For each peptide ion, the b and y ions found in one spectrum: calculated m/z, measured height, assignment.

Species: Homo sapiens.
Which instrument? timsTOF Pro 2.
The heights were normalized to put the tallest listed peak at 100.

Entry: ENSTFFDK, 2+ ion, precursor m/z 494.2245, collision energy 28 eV
262.140 [50] [y2]
409.208 [64] [y3]
556.277 [100] [y4]
744.356 [53] [y6]
858.399 [69] [y7]

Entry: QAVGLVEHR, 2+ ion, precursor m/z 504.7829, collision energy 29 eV
200.103 [40] [b2]
299.171 [49] [b3]
312.178 [38] [y2]
441.220 [61] [y3]
469.277 [24] [b5]
540.289 [66] [y4]
653.373 [23] [y5]
710.394 [100] [y6]
809.463 [58] [y7]
880.500 [56] [y8]

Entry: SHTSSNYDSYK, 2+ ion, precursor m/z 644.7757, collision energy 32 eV
225.098 [100] [b2]
310.176 [58] [y2]
326.146 [61] [b3]
397.208 [54] [y3]
413.178 [77] [b4]
512.235 [94] [y4]
614.253 [17] [b6]
675.298 [30] [y5]
777.316 [34] [b7]
789.341 [58] [y6]
876.373 [52] [y7]
892.343 [14] [b8]
963.405 [30] [y8]
979.375 [15] [b9]
1064.453 [99] [y9]

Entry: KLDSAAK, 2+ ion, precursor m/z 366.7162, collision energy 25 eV
218.150 [64] [y2]
289.187 [65] [y3]
357.213 [60] [b3]
376.219 [100] [y4]
491.246 [74] [y5]
515.282 [51] [b5]
586.320 [51] [b6]
604.330 [87] [y6]

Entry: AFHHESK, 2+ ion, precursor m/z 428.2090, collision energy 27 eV
234.145 [100] [y2]
356.172 [45] [b3]
363.187 [89] [y3]
493.231 [21] [b4]
500.246 [85] [y4]
622.273 [70] [b5]
637.305 [89] [y5]
709.305 [23] [b6]
784.374 [45] [y6]